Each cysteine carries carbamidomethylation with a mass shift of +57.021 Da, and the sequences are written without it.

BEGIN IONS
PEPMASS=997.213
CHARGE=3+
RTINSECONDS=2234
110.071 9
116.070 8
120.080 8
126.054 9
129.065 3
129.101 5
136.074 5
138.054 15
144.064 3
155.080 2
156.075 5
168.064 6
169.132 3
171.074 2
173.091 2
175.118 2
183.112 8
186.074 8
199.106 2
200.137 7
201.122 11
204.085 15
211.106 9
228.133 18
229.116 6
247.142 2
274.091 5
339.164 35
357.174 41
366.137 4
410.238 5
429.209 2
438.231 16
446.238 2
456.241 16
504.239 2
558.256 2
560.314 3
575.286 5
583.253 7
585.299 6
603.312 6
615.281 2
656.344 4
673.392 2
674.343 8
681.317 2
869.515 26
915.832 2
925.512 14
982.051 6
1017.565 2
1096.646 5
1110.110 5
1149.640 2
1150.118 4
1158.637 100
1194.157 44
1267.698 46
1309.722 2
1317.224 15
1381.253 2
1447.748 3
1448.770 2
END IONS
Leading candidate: EVQVFAPANALPARSEAAAVQPVIGISQR
Confidence in the match: almost certain, 99%
PTMs: none | Molecular formula: C132H217N39O40 | From protein: Phosphoinositide-3-kinase-interacting protein 1 (PIK3IP1, Q96FE7) | Residues: 127-155 | Species: Homo sapiens | Measured neutral mass: 2988.617 Da | Residues the ladder does not order: E1-V2, A8-N9, P12-A19, V20-Q21, P22-V23, G25-Q28
Labelled peaks: 120.08 = Imm-F, 175.12 = y1, 200.14 = int. VQ-CO, 201.12 = a2, 211.11 = b2-H2O, 228.13 = int. VQ, 229.12 = b2, 247.14 = int. VF, 339.16 = b3-H2O, 357.17 = b3, 438.23 = b4-H2O, 446.24 = int. QVFA, 456.24 = b4, 560.31 = y5, 585.30 = b5-H2O, 603.31 = b5, 656.34 = b6-H2O, 673.39 = y6, 674.34 = b6, 869.52 = y8, 925.51 = y18++, 982.05 = y19++, 1017.57 = y20++, 1096.65 = y10, 1110.11 = y22++, 1149.64 = y23-H2O++, 1150.12 = b23-H2O++, 1158.64 = y23++, 1194.16 = y24++, 1267.70 = y25++, 1317.22 = y26++, 1381.25 = y27++, 1447.75 = b14-NH3

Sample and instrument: The sample comes from Homo sapiens. Recorded for this sample: material: urine; clinical group: healthy; extract: endogenous peptide fraction (ultrafiltrate); fraction: fraction 7-9; method: LC-MS/MS, Q Exactive. Dissociation method: HCD.